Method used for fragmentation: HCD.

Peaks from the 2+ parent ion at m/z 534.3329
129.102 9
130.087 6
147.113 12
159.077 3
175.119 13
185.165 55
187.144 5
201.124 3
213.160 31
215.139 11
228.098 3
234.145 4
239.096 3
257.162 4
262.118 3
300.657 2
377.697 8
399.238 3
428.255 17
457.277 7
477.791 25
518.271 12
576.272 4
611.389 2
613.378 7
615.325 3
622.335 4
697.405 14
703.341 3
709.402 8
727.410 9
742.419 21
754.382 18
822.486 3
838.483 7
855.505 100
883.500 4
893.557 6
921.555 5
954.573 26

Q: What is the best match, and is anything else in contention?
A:
  IVIERPNVK - 99%

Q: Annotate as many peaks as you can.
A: 147.11 y1; 457.28 y4; 613.38 y5; 742.42 y6; 855.51 y7; 428.26 y7 2+; 954.57 y8; 477.79 y8 2+; 213.16 b2; 611.39 b5; 822.49 b7; 921.56 b8; 129.10 y1-H2O; 130.09 y1-NH3; 838.48 y7-NH3; 185.17 a2; 893.56 a8; 399.24 int. IER

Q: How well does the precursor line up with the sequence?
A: The expected m/z is 534.3322, making the error +1.3 ppm.

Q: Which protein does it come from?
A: Vacuolar protein sorting-associated protein 4B (VPS4B, O75351), residues 124 to 132.

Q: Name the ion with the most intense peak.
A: mz=855.505; ion=y7; description=the last 7 residues (IERPNVK), charge 1+